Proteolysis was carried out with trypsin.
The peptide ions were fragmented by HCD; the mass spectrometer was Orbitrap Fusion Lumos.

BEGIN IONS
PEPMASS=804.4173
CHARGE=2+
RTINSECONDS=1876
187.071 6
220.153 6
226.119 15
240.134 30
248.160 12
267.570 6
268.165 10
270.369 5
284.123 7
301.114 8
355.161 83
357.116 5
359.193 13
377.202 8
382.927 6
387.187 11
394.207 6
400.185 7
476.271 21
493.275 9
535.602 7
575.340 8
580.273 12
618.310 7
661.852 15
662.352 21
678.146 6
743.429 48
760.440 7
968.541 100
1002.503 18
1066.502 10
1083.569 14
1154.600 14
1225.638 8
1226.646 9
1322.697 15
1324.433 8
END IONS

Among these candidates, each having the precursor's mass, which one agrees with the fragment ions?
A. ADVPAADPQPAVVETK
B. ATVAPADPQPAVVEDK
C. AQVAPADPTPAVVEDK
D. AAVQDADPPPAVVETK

ADVPAADPQPAVVETK, choice A.

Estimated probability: 0.99
Ion assignments: 187.071: b2; 226.119: internal PQ; 240.134: internal PAA; 248.160: y2; 268.165: internal VPA; 284.123: internal ADP; 355.161: internal PAAD; 359.193: y3-H2O; 377.202: y3; 394.207: internal PQPA; 476.271: y4; 493.275: internal PQPAV; 575.340: y5; 580.273: internal PAADPQ; 661.852: y13 2+; 662.352: y13 2+ M+1; 743.429: y7; 968.541: y9; 1083.569: y10; 1154.600: y11; 1225.638: y12; 1226.646: y12 M+1; 1322.697: y13